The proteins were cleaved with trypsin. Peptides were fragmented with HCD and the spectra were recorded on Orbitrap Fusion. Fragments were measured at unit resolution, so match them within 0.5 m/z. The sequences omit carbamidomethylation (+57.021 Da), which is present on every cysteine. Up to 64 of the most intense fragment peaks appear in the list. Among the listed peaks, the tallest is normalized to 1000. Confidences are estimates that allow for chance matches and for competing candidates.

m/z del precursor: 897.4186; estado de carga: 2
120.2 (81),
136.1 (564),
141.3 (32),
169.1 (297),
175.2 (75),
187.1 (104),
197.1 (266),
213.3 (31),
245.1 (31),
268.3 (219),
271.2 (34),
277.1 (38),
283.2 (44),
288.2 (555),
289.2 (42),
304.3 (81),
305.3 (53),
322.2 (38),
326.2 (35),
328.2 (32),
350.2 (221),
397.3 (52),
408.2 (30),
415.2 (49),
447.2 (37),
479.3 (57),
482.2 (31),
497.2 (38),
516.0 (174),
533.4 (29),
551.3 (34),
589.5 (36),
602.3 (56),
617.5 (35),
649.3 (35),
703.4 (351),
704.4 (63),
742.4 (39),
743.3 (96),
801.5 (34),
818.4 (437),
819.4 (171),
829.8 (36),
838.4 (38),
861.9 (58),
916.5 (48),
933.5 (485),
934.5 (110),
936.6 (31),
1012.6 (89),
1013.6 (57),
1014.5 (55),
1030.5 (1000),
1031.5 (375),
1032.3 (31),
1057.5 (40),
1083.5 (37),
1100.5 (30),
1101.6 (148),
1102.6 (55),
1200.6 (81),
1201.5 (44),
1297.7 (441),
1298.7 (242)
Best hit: EGYFPVAPN(deam)DTAQDIR (strong)
Modified residues: deamidation on N9 | Theoretical neutral mass: 1792.8268 Da | Precursor mass error: -2.3 ppm | Share of listed intensity explained: 78% | Bonds covered: 12 of 15 | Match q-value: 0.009 | Measured neutral mass: 1792.823 Da | Order not shown by the fragments: E1-G2, A12-D14
Peak labels: 175.2 [y1 +R]; 288.2 [y2 +I]; 602.3 [y5 +AQD]; 703.4 [y6 +T]; 818.4 [y7 +D]; 933.5 [y8 +N(deam)]; 1030.5 [y9 +P]; 516.0 [y9^2]; 1101.6 [y10 +A]; 551.3 [y10^2]; 1200.6 [y11 +V]; 1297.7 [y12 +P]; 649.3 [y12^2]; 187.1 [b2 +EG]; 350.2 [b3 +Y]; 497.2 [b4 +F]; 271.2 [y2-NH3]; 916.5 [y8-NH3]; 1083.5 [y10-H2O]; 169.1 [b2-H2O]; 479.3 [b4-H2O]; 322.2 [a3]; 120.2 [imm F]; 136.1 [imm Y]; 704.4 [y6 13C]; 819.4 [y7 13C]; 934.5 [y8 13C]; 1031.5 [y9 13C]; 1102.6 [y10 13C]; 1201.5 [y11 13C]; 1298.7 [y12 13C]